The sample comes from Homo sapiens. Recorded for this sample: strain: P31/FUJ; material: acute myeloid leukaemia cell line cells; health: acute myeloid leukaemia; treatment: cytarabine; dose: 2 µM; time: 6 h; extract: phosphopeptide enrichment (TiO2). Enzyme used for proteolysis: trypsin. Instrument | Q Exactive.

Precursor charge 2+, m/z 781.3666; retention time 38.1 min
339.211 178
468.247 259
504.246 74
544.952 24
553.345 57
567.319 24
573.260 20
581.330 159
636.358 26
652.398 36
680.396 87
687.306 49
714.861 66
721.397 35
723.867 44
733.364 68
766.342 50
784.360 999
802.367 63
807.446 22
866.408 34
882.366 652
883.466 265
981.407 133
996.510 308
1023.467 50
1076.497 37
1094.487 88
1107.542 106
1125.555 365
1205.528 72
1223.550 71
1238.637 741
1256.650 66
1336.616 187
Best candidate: PQLEIVPNS[Phospho]AEER, very strong
Modified residues: phosphorylation on S9 | Formula: C63H105N18O26P | Theoretical neutral mass: 1560.7185 Da | Explained intensity: 65% | Cleavages seen: 6 of 12 | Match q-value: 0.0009 | From protein: Alpha-S1-casein (CSN1S1, P02662) | Location: 122-134 | Organism: Bos taurus | Observed mass: 1560.719 Da | Peptide ends: one end was not made by the enzyme | Residues the ladder does not order: P1-Q2, P7-S9, A10-R13
Peak annotations: b4+ 468.247; y4+ 504.246; y5-H3PO4+ 573.260; b5+ 581.330; b6+ 680.396; y6-H3PO4+ 687.306; y7-H3PO4+ 784.360; y8+ 981.407; y9-H3PO4+ 996.510; y9+ 1094.487; y10-H3PO4+ 1125.555; y10-H2O+ 1205.528; y10+ 1223.550; y11-H3PO4+ 1238.637; y11+ 1336.616